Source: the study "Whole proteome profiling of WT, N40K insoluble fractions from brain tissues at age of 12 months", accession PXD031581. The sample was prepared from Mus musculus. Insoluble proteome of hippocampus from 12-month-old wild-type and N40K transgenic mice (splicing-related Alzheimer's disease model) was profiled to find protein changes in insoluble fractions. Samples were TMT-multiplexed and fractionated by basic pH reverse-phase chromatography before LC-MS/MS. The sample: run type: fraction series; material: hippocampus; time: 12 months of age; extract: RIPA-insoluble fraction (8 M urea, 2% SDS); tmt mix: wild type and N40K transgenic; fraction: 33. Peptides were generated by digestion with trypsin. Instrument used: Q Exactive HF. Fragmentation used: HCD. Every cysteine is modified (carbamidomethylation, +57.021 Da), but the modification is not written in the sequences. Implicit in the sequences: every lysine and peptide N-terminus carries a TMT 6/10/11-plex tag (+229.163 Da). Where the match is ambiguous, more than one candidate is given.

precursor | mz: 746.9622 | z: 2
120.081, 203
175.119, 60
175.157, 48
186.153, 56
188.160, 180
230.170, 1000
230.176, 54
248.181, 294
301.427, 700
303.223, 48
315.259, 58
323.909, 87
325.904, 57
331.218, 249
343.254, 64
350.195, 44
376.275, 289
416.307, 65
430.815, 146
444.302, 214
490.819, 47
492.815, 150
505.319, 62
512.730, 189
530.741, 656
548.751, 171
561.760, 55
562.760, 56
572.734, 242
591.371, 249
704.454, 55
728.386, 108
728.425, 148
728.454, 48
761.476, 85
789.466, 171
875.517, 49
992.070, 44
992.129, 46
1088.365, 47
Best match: TLFIGNLEK - 0.99
Elemental formula: C64[13C]8H119N13[15N]2O18; Matched intensity: 42%; Residues the ladder does not order: none
Identified fragments:
120.081: imm(F)
230.170: tag ion
303.223: a1
331.218: b1
376.275: y1
416.307: a2
444.302: b2
505.319: y2
591.371: b3
704.454: b4
761.476: b5
789.466: y5
875.517: b6